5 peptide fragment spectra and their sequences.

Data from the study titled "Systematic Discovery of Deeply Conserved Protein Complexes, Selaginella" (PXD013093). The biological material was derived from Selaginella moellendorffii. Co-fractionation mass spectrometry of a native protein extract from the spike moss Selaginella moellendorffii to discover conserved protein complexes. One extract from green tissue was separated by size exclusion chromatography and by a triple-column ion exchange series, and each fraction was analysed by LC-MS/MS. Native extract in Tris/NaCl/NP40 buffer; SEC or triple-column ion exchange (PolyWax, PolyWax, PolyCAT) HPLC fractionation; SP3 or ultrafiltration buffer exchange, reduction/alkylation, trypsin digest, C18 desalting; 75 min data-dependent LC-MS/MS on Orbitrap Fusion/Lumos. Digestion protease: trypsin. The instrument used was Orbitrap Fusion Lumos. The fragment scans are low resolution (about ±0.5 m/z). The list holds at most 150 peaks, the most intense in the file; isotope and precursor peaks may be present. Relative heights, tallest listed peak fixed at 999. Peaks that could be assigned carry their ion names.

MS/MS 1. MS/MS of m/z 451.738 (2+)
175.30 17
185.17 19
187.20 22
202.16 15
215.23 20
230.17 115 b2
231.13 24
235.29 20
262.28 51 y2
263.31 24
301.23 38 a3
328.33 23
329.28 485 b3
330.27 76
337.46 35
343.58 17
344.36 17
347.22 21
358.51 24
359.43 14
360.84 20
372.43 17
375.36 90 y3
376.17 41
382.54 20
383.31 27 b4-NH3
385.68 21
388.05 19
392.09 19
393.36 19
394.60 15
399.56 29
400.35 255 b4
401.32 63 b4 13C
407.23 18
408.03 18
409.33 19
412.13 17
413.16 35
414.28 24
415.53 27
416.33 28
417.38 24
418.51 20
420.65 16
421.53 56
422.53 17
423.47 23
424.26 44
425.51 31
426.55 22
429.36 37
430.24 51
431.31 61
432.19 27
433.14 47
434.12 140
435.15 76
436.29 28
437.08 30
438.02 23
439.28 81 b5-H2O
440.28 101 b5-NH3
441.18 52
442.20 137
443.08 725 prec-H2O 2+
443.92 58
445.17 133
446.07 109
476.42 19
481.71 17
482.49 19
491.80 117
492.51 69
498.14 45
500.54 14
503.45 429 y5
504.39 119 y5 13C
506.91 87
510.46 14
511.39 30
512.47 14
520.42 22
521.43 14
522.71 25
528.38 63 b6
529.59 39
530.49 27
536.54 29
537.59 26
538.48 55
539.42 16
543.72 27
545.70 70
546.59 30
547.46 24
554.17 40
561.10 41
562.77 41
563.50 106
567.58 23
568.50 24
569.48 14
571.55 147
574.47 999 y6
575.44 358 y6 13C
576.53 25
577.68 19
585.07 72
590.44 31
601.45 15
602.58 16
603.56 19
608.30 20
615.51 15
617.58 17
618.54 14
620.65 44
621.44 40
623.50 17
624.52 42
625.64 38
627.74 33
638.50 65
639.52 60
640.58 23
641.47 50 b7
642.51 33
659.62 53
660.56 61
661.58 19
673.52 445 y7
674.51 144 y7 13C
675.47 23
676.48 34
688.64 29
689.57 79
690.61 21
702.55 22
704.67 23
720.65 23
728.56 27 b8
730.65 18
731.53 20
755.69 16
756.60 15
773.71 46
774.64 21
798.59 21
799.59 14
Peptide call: NDVAGAISR
Certainty: 99%
Formula: C36H63N13O14
Backbone bonds with an ion: 6 of 8

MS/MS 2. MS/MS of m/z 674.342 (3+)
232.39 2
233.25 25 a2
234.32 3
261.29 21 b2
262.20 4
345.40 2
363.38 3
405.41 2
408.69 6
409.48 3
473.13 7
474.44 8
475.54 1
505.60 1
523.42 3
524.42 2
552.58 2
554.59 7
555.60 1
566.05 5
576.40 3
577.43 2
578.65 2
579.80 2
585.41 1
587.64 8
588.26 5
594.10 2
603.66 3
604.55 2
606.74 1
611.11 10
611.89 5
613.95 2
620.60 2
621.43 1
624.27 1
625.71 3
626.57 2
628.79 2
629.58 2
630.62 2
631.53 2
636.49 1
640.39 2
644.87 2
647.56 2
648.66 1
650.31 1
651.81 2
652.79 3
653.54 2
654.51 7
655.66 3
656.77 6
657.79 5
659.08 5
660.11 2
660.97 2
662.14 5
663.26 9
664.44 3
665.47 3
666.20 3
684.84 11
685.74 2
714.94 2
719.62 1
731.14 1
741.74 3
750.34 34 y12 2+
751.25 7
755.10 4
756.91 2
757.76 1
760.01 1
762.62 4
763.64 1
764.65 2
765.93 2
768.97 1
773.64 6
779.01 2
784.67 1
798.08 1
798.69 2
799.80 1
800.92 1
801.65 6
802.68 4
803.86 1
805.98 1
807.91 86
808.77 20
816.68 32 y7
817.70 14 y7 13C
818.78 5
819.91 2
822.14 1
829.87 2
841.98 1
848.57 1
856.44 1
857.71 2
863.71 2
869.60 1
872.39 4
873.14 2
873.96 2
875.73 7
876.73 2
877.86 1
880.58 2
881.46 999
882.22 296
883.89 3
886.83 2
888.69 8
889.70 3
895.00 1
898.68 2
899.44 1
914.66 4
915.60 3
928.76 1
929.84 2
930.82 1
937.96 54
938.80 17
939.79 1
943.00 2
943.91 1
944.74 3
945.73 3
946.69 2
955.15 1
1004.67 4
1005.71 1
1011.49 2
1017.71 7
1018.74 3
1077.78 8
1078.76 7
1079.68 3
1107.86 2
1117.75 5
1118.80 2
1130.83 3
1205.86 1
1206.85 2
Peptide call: FLFDMFLYKPVQESEK
Certainty: 90%
Formula: C97H141N19O26S
Backbone bonds with an ion: 3 of 15

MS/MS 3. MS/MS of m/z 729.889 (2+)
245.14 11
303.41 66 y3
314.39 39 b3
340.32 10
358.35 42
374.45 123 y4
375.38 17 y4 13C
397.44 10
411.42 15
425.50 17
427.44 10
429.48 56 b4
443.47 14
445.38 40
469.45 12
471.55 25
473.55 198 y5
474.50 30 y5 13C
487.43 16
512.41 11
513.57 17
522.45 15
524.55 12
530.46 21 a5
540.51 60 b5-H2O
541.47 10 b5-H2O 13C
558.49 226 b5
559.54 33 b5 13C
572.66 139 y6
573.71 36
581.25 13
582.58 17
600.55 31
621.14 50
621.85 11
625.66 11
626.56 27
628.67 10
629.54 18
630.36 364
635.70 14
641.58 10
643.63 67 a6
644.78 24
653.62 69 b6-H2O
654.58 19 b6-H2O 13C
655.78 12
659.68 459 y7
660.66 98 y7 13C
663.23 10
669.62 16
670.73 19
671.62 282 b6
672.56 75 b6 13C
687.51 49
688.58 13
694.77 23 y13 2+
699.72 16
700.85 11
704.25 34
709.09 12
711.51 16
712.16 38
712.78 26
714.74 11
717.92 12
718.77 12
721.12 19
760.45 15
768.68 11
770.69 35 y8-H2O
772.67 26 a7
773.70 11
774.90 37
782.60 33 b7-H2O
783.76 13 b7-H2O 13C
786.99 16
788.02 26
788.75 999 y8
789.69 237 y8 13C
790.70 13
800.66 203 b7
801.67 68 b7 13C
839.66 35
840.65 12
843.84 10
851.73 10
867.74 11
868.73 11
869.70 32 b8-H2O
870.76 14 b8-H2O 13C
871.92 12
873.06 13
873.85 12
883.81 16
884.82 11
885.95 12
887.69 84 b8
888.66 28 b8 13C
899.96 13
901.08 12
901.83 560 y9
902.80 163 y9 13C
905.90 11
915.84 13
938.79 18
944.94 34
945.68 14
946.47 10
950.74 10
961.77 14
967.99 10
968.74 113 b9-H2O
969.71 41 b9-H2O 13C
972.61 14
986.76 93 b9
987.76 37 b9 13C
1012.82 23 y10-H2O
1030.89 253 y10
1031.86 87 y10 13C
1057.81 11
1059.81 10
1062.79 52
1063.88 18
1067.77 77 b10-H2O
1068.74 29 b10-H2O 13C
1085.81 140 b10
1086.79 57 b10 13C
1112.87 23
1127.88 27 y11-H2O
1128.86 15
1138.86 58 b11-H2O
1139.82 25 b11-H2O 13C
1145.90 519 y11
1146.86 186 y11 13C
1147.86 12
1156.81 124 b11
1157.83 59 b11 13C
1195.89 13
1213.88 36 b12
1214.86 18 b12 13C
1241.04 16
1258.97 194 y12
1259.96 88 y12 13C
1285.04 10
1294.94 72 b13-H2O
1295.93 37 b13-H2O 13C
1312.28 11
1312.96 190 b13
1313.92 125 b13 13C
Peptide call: AEIDEIESVVAGVK
Certainty: 99%
Formula: C63H107N15O24
Backbone bonds with an ion: 13 of 13

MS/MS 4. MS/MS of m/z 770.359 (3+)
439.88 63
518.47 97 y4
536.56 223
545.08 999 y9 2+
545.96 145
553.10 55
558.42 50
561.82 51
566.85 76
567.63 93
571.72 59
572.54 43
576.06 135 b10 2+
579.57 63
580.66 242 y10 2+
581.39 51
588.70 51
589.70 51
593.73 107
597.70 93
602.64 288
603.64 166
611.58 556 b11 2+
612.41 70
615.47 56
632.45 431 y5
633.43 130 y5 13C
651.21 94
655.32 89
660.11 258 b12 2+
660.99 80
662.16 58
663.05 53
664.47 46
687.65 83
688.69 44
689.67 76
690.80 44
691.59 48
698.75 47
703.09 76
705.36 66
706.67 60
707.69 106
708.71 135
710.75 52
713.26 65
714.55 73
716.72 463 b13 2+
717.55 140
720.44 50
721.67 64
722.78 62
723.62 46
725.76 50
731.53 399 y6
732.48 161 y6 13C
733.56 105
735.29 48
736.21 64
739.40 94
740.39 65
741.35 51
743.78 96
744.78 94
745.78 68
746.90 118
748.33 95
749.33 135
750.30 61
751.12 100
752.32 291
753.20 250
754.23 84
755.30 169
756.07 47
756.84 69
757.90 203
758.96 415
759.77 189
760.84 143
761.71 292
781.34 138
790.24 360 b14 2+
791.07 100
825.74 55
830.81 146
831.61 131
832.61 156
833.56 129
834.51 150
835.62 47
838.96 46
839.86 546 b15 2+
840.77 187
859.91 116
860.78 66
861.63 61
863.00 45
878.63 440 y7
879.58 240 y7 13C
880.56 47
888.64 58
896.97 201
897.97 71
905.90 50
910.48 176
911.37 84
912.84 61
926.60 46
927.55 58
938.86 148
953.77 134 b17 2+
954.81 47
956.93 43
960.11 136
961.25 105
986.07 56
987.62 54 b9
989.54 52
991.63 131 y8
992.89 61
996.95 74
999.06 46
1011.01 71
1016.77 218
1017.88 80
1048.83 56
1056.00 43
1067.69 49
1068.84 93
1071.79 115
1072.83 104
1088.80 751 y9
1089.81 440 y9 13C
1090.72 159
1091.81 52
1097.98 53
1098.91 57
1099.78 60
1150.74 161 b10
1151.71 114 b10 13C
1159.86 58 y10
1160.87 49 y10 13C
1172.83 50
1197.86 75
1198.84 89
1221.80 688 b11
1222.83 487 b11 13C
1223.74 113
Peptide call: NSDVVHM[Oxidation]TSYAPLFVNNNDR
Certainty: 99%
Formula: C98H149N29O34S
Backbone bonds with an ion: 9 of 19

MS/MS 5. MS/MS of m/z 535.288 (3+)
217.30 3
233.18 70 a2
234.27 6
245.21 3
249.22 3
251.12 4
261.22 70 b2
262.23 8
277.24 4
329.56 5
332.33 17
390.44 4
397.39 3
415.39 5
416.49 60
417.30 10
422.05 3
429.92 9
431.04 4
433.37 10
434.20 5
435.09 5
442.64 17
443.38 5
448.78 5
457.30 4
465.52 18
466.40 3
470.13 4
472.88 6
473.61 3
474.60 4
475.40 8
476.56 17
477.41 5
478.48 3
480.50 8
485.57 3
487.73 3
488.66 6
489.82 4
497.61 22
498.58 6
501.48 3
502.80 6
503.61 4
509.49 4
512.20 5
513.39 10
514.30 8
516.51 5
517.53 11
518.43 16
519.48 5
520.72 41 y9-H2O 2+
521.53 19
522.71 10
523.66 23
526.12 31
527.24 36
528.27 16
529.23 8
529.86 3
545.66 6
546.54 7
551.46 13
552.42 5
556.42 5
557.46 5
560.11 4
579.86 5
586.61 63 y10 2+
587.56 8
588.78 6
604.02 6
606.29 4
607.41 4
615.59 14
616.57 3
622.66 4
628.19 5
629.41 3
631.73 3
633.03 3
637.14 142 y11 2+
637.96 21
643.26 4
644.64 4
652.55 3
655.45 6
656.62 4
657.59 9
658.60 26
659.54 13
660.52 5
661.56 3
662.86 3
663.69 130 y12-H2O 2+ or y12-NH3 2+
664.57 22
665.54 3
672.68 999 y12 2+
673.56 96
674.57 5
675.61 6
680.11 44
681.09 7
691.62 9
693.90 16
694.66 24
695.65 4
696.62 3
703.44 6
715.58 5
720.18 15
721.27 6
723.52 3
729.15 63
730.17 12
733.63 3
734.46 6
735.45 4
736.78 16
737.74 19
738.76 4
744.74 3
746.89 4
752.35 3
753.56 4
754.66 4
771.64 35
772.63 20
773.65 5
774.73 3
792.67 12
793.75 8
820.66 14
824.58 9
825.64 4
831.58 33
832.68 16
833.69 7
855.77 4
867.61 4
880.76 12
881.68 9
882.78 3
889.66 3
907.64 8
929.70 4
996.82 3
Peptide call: FLATLESNAHPIYK
Certainty: 90%
Formula: C75H114N18O21
Backbone bonds with an ion: 3 of 13